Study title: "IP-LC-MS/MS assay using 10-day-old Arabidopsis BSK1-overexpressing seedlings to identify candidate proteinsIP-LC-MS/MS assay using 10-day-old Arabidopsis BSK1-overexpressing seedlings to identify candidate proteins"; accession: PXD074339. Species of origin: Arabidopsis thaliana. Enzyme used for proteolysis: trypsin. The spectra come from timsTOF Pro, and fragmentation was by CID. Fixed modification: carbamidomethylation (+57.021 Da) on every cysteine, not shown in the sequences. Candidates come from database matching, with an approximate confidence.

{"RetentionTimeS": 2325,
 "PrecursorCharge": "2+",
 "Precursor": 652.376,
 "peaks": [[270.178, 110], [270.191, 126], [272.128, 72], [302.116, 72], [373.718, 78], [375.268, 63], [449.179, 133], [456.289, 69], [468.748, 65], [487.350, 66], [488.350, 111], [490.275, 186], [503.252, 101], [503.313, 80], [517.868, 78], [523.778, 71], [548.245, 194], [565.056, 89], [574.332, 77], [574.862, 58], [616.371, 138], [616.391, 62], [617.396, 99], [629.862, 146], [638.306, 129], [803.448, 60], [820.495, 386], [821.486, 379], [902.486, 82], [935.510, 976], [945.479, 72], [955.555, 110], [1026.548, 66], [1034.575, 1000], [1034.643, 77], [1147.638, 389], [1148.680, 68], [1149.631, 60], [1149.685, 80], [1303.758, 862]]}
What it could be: no confident match